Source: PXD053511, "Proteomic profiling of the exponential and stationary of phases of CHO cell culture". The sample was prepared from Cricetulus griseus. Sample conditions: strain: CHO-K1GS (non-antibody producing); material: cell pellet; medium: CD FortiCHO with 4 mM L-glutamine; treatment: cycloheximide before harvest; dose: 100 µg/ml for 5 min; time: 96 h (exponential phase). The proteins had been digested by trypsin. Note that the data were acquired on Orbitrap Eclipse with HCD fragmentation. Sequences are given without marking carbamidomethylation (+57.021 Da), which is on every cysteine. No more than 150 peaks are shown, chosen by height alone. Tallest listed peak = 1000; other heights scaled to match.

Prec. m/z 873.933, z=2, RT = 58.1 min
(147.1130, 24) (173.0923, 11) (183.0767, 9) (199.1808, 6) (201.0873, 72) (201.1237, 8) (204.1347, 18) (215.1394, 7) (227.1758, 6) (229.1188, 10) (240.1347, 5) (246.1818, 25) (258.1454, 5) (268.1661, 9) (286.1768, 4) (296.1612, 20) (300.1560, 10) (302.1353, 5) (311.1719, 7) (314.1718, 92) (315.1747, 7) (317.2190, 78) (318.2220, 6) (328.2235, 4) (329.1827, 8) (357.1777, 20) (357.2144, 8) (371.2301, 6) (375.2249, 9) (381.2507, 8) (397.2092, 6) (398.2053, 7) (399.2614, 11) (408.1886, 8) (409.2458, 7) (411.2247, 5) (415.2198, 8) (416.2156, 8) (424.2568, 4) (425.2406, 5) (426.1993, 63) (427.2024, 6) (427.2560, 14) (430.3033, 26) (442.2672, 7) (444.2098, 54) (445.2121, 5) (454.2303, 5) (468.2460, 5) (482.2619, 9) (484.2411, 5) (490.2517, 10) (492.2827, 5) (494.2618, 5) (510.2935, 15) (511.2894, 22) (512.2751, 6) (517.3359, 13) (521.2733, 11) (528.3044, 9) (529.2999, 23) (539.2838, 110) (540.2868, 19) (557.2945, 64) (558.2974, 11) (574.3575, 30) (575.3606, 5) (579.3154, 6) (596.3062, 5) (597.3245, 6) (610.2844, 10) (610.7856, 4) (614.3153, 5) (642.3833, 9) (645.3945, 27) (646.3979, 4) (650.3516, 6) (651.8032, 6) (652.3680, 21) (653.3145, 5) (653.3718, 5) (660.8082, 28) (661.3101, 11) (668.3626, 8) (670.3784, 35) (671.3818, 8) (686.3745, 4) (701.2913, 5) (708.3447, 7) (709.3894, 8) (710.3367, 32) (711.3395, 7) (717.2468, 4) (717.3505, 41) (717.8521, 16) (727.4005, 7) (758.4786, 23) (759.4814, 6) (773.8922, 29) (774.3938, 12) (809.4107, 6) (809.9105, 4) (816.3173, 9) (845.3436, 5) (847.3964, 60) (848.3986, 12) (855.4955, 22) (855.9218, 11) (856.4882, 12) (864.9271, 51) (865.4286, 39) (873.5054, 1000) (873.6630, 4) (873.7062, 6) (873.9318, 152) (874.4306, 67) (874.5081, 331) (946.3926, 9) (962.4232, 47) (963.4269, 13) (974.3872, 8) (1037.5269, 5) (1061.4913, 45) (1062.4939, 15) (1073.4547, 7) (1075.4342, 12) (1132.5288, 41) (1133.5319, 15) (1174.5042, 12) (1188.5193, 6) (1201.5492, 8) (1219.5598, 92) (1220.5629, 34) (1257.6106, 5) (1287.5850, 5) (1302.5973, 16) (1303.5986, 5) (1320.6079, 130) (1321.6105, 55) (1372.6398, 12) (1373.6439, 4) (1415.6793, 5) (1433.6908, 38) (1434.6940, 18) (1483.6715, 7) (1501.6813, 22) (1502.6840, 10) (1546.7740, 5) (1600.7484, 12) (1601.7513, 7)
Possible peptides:
- EALLTSAVDHGYDEVK (0.99)
Molecular formula: C76H119N19O28
Intensity explained: 41%
Bond coverage: 15 of 15
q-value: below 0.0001
Residues the ladder does not order: none
Fragment ions:
147.1130 y1+
173.0923 a2+
183.0767 b2-H2O+
199.1808 internal-LL-CO
201.0873 b2+
201.1237 internal-EV-CO
215.1394 internal-LT
227.1758 internal-LL
229.1188 internal-EV
240.1347 internal-SAV-H2O
246.1818 y2+
258.1454 internal-SAV
286.1768 a3+
296.1612 b3-H2O+
314.1718 b3+
315.1747 b3+ 13C
328.2235 internal-LLT
357.2144 y3-H2O+
375.2249 y3+
399.2614 a4+
409.2458 b4-H2O+
427.2560 b4+
490.2517 y4+
510.2935 b5-H2O+
528.3044 b5+
597.3245 b6-H2O+
610.2844 y11++
610.7856 y11++ 13C
651.8032 y12-H2O++
653.3145 y5+
660.8082 y12++
661.3101 y12++ 13C
668.3626 b7-H2O+
686.3745 b7+
708.3447 y13-H2O++
710.3367 y6+
711.3395 y6+ 13C
717.3505 y13++
717.8521 y13++ 13C
773.8922 y14++
774.3938 y14++ 13C
809.4107 y15++
809.9105 y15++ 13C
847.3964 y7+
848.3986 y7+ 13C
864.9271 precursor-H2O++
865.4286 precursor-H2O++ 13C
873.9318 precursor++
874.4306 precursor++ 13C
962.4232 y8+
963.4269 y8+ 13C
1037.5269 b10+
1061.4913 y9+
1062.4939 y9+ 13C
1132.5288 y10+
1133.5319 y10+ 13C
1201.5492 y11-H2O+
1219.5598 y11+
1220.5629 y11+ 13C
1257.6106 b12+
1302.5973 y12-H2O+
1303.5986 y12-H2O+ 13C
1320.6079 y12+
1321.6105 y12+ 13C
1372.6398 b13+
1373.6439 b13+ 13C
1415.6793 y13-H2O+
1433.6908 y13+
1434.6940 y13+ 13C
1483.6715 b14-H2O+
1501.6813 b14+
1502.6840 b14+ 13C
1546.7740 y14+
1600.7484 b15+
1601.7513 b15+ 13C